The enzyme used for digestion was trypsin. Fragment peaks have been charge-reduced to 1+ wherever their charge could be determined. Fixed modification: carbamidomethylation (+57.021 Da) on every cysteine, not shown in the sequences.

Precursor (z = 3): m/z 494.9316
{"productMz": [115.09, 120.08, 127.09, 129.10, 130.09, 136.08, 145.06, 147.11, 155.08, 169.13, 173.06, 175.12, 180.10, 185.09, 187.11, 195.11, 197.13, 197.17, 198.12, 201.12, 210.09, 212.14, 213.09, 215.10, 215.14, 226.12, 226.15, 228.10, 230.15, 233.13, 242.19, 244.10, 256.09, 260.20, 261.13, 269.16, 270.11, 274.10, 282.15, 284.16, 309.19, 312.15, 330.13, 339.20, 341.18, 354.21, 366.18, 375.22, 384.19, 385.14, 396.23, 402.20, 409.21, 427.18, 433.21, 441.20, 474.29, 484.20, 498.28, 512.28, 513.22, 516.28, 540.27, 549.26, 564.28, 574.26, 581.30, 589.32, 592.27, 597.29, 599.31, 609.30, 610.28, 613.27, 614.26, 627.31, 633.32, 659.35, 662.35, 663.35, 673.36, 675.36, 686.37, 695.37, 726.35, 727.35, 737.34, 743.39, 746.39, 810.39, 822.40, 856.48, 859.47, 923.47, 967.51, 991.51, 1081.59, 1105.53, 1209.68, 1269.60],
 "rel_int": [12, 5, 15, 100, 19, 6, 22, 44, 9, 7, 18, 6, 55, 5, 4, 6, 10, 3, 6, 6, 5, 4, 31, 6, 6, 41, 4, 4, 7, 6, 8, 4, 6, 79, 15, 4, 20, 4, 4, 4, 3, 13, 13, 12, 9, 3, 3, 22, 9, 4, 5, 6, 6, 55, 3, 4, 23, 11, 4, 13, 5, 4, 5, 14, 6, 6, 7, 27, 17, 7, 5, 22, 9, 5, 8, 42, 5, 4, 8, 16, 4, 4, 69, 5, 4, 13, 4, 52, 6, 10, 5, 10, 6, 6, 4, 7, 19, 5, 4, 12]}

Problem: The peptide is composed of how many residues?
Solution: Residues: 14.

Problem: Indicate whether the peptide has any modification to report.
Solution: Yes, the peptide is modified: deamidation on N1.

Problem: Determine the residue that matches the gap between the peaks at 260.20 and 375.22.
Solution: gap=115.02; residue=aspartate (D); residue mass=115.03

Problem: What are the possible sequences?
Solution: N(deam)GTKPQLGPDVDLK [98%]

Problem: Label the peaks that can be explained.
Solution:
- 147.11: y1
- 260.20: y2
- 375.22: y3
- 474.29: y4
- 589.32: y5
- 686.37: y6
- 743.39: y7
- 856.48: y8
- 1081.59: y10
- 1209.68: y11
- 173.06: b2
- 274.10: b3
- 402.20: b4
- 627.31: b6
- 129.10: y1-H2O
- 130.09: y1-NH3
- 242.19: y2-H2O
- 967.51: y9-NH3
- 256.09: b3-H2O
- 384.19: b4-H2O
- 609.30: b6-H2O
- 610.28: b6-NH3
- 145.06: a2
- 599.31: a6
- 270.11: int. GPD
- 312.15: int. PDV
- 330.13: int. DVD
- 339.20: int. PQL
- 354.21: int. KPQ
- 396.23: int. PQLG
- 427.18: int. PDVD
- 540.27: int. PDVDL

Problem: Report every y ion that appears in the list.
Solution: y1, y2, y3, y4, y5, y6, y7, y8, y10 and y11.